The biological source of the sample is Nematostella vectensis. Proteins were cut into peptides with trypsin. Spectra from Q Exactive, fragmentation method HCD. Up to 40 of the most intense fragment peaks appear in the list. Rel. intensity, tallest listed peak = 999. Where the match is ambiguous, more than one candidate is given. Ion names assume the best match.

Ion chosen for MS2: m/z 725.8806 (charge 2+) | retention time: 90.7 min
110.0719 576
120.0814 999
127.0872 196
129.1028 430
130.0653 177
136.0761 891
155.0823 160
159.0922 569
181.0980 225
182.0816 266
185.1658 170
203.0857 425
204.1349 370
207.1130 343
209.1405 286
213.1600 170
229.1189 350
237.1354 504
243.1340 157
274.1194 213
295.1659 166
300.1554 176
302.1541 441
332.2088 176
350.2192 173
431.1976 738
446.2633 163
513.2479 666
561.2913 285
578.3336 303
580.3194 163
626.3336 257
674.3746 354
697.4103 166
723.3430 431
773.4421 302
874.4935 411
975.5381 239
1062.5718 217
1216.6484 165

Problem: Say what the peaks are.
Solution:
y2: 204.1349
y4: 446.2633
y5: 561.2913
y6: 674.3746
y7: 773.4421
y8: 874.4935
y9: 975.5381
y10: 1062.5718
y11^2+: 580.3194
y12: 1216.6484
y1-18: 129.1028
b3-18: 274.1194
a2: 207.1130
int. LEG: 300.1554
immonium F: 120.0814

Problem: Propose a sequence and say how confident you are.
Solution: FSGPSTTVIDLEGK
Confidence: 0.99

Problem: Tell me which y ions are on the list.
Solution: y2, y4, y5, y6, y7, y8, y9, y10, y11 and y12.

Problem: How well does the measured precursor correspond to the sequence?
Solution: The m/z calculates to 725.8748, so the error is +7.9 ppm.

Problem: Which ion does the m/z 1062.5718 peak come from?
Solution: m/z 1062.5718 is y10: the last 10 residues (STTVIDLEGK), charge 1+.